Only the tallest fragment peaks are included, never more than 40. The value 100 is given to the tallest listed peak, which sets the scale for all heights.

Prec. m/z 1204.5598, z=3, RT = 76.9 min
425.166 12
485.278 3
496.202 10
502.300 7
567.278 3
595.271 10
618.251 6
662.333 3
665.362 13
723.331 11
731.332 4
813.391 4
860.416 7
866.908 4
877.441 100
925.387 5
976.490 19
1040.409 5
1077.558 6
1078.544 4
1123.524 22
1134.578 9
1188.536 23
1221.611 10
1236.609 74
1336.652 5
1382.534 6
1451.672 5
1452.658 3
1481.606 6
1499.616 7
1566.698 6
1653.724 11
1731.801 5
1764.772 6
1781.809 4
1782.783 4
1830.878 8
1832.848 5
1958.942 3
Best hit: GTSVMVTHYFLPPDDAVQSDDDSGTVPDYNQLK (prob. 99%)
Modified residues: none
Error: +4.6 ppm
Matched intensity: 81%
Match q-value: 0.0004
Organism: Mus musculus
Neutral mass: 3610.658 Da
Order not fixed by the main ion series: G1-H8, Y9-F10, P12-A16, T25-V26, P27-D28, N30-K33
Fragment assignments: {"y7": 877.441, "b11": 1236.609, "y22 2+": 1188.536, "b10": 1123.524, "y5": 665.362, "int(PPDD)": 425.166, "y15": 1653.724, "y11": 1221.611, "int(PPDDAV)": 595.271, "int(PPDDA)": 496.202, "y10": 1134.578, "b17": 1830.878, "y4": 502.300, "y7-NH3": 860.416, "y16-NH3": 1764.772, "y14": 1566.698, "y9": 1077.558, "int(PDYNQ)": 618.251, "y13": 1451.672, "y12": 1336.652, "b16": 1731.801, "int(PDYNQL)": 731.332, "b8": 813.391, "y16": 1781.809, "y4-NH3": 485.278, "b18": 1958.942}

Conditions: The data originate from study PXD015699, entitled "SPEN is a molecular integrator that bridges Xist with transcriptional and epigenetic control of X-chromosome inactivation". Taxon: Mus musculus. The sample: material: nuclear extract; extract: GFP-trap immunoprecipitate. The protein sample was treated with trypsin for digestion. Instrument used: Q Exactive HF-X. Fragmentation used: HCD.